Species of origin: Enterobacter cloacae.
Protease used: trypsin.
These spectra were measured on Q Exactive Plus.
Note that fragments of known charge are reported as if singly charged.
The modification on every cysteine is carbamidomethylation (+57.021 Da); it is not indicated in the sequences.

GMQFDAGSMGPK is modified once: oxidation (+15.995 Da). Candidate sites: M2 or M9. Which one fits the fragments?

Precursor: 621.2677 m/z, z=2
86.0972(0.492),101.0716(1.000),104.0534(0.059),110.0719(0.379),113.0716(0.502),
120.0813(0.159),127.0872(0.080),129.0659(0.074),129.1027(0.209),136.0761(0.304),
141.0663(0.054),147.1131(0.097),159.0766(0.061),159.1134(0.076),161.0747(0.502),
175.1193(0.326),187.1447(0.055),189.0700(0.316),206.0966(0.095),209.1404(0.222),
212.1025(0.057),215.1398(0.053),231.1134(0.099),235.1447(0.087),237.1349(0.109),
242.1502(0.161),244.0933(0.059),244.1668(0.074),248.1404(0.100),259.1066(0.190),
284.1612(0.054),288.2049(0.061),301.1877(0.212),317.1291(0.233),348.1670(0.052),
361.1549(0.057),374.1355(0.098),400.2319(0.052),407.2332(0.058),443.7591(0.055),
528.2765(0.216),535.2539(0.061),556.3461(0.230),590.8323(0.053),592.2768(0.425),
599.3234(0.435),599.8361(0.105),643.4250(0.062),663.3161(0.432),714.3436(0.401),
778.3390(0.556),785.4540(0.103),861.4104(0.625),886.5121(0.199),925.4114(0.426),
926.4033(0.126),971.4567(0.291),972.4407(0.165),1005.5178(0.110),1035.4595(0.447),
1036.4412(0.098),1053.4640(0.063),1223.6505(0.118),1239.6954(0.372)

Result: site M9, GMQFDAGSM[Oxidation]GPK. On the basis of y7 at 663.3161, y8 at 778.3390 and y9 at 925.4114, the site that fits is M9, not M2.

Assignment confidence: 99%
What each peak is: y1 (147.1131), y2 (244.1668), y3 (301.1877), y5 (535.2539), y6 (592.2768), y7 (663.3161), y8 (778.3390), y9 (925.4114), y10 (1053.4640), b2 (189.0700), b3 (317.1291), y1-H2O (129.1027), y3-NH3 (284.1612), y6-CH4SO (528.2765), y8-CH4SO (714.3436), y9-CH4SO (861.4104), y10-H2O (1035.4595), y10-NH3 (1036.4412), a2 (161.0747), int DAG (244.0933), imm(Q) (101.0716), imm(M) (104.0534), imm(F) (120.0813)